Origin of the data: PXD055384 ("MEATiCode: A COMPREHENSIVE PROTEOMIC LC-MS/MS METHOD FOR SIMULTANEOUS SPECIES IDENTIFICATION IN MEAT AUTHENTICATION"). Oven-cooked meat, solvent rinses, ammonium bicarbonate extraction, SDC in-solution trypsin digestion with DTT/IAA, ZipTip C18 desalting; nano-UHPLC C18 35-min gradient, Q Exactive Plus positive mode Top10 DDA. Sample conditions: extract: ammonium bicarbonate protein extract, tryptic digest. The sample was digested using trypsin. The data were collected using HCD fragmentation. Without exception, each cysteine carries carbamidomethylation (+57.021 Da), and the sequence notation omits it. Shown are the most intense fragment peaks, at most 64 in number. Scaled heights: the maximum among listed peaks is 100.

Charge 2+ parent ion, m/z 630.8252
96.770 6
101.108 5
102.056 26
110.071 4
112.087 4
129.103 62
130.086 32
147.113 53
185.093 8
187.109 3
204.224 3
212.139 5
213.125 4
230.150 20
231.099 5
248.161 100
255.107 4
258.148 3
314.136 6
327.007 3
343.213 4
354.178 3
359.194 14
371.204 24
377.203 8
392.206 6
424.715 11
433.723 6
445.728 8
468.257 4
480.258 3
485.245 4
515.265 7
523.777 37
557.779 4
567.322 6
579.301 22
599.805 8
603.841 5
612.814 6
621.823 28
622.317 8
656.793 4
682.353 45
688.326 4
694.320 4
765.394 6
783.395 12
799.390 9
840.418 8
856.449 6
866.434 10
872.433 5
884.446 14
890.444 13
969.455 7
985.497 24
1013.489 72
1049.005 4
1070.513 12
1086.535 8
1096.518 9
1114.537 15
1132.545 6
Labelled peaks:
y(1)	147.113
y(2)	248.161
y(3)	377.203
y(5)	579.301
y(6)	694.320
y(8)	890.444
y(8)(2+)	445.728
y(9)(2+)	523.777
b(3)	371.204
b(4)	468.257
b(5)	567.322
b(6)	682.353
b(7)	783.395
b(7)(2+)	392.206
b(8)	884.446
b(9)	1013.489
b(10)	1114.537
b(10)(2+)	557.779
y(1)-18	129.103
y(1)-17	130.086
y(2)-18	230.150
y(3)-18	359.194
y(8)-18	872.433
y(9)-17(2+)	515.265
b(3)-17	354.178
b(7)-18	765.394
b(8)-18	866.434
b(8)-18(2+)	433.723
b(10)-18	1096.518
a(2)	187.109
a(3)	343.213
a(8)	856.449
a(9)	985.497
prec-18(2+)	621.823
prec-17(2+)	622.317
int TE	231.099
imm. K	101.108
imm. E	102.056
imm. R-17	112.087
Best match: VDRPVDTTETK - 99%
Monoisotopic mass: 1259.6357 Da; Precursor error: +0.1 ppm; Intensity explained: 84%; Backbone bonds with an ion: 9 of 10; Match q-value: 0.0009; Residues whose order the peaks leave open: V1-D2